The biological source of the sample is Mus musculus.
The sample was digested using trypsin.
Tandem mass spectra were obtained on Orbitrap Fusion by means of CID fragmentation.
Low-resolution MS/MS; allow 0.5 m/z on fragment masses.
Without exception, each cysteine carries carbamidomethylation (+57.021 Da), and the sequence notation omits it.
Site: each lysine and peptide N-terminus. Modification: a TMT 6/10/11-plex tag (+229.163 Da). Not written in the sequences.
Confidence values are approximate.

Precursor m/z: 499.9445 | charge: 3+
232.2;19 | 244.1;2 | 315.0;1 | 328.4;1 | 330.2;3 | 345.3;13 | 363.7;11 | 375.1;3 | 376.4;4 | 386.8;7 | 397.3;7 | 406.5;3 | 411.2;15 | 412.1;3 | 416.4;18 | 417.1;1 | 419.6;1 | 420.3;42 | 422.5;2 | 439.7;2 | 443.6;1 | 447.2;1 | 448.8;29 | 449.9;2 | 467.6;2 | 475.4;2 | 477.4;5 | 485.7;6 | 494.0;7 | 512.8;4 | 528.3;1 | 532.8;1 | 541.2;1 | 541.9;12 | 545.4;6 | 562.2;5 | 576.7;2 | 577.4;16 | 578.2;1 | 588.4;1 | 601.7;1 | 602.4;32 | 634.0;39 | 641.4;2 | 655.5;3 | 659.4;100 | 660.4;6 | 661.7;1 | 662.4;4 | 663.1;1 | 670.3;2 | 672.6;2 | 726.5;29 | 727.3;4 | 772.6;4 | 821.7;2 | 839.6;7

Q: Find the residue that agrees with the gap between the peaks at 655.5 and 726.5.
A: Spacing 71.0 -> alanine (A), residue mass 71.0.

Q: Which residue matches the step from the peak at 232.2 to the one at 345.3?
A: Measured gap 113.1 versus residue mass 113.1: a match to leucine or isoleucine (L/I).

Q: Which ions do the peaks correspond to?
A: [(232.2, "y2"), (330.2, "y7++"), (345.3, "y3"), (363.7, "b5++"), (386.8, "y8++"), (411.2, "b6-H2O++"), (416.4, "y4"), (420.3, "b6++"), (422.5, "y9++"), (448.8, "b7++"), (477.4, "b8++"), (541.9, "b9++"), (545.4, "y5"), (577.4, "b10++"), (602.4, "y6"), (634.0, "b11++"), (641.4, "y7-H2O"), (655.5, "b4"), (659.4, "y7"), (660.4, "y7 iso1"), (726.5, "b5"), (727.3, "b5 iso1"), (772.6, "y8"), (839.6, "b6")]

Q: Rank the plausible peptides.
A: VNPDAIGGEALGR
Chance of being right: 0.99